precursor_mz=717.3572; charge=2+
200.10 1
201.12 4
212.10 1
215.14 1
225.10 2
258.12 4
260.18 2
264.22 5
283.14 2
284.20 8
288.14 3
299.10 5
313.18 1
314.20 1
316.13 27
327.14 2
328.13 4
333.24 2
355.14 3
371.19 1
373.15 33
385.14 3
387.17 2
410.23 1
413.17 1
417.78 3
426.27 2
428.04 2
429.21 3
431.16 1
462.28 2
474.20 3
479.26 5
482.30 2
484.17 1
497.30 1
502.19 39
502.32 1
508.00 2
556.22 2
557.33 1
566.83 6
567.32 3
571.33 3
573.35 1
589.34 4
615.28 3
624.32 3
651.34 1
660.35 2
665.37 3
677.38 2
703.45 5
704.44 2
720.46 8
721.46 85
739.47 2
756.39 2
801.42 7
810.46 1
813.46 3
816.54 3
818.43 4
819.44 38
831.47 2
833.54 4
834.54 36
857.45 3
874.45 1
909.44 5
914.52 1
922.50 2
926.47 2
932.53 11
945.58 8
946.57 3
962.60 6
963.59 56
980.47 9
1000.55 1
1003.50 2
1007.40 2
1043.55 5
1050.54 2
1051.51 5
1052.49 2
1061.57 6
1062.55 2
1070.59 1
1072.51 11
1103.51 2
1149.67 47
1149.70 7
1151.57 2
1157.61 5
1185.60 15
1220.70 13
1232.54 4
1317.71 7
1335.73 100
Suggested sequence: DAWEIPR(+6)ES(ph)IK(+4)
How sure: moderate
Competing matches: DAWEIPR(+6)ES(ph)LK(+4) - very low
Mass alone cannot separate the I and L versions.
Marked peaks (first sequence): int. AW 258.12, int. PR(+6) 260.18, y2 264.22, int. WE-CO 288.14, int. WE 316.13, y3-H3PO4 333.24, b3-H2O 355.14, b3 373.15, int. AWE 387.17, y6++ 410.23, y7-H3PO4++ 417.78, b7-NH3++ 429.21, y4-H3PO4 462.28, a4 474.20, y8-H3PO4++ 482.30, b4-H2O 484.17, b4 502.19, int. PR(+6)ES(ph) 556.22, b5 615.28, y9++ 624.32, y10-NH3++ 651.34, y6-H3PO4 721.46, y6-H2O 801.42, y6 819.44, y7-H3PO4 834.54, b7 874.45, y7-H2O 914.52, y7 932.53, y8-H3PO4 963.59, b8 1003.50, y8-H2O 1043.55, y8 1061.57, b9-H3PO4 1072.51, y9-H3PO4 1149.67, b10-H3PO4 1185.60, y10-H3PO4 1220.70

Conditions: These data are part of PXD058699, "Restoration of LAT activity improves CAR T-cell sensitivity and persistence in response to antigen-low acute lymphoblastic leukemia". Material from Homo sapiens was analysed. Peptides were produced with trypsin as the protease. The spectra were recorded on Q Exactive HF-X. The software merged each recognised isotope cluster into one peak at charge 1.